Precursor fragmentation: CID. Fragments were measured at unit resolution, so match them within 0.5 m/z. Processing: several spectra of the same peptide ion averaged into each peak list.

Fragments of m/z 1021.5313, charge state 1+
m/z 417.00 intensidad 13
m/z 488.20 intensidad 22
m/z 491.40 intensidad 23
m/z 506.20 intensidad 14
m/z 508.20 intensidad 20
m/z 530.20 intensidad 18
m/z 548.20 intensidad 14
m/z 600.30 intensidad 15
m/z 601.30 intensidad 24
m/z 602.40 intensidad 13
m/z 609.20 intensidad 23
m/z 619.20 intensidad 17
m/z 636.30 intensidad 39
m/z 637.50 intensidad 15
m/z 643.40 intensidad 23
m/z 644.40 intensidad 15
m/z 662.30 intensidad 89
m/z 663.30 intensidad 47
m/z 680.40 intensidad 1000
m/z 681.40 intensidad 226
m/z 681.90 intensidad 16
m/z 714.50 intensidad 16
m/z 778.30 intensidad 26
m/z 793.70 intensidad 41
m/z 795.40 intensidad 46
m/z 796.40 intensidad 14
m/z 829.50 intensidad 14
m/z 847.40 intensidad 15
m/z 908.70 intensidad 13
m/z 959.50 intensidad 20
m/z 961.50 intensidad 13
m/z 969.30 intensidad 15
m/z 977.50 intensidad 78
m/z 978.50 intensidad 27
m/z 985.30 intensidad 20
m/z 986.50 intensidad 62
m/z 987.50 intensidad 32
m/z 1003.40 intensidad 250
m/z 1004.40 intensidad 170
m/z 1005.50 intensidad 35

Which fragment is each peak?
y4 508.20 | y6 +AT 680.40 | y7 +D 795.40 | y6-H2O 662.30 | b6-H2O 643.40 | precursor-H2O 1003.40 | y6-H2O M+1 663.30 | y6 M+1 681.40 | y7 M+1 796.40

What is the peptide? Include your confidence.
1. LIDATFADR: 99%

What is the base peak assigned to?
m/z 680.40 is labelled y6, which refers to the last 6 residues (ATFADR), charge 1+.

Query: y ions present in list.
y4, y6 and y7.

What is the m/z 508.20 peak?
The ion observed at m/z 508.20 is y4. It represents the last 4 residues (FADR), charge 1+.

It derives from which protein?
Succinylornithine transaminase (astC, P77581), residues 90 to 98.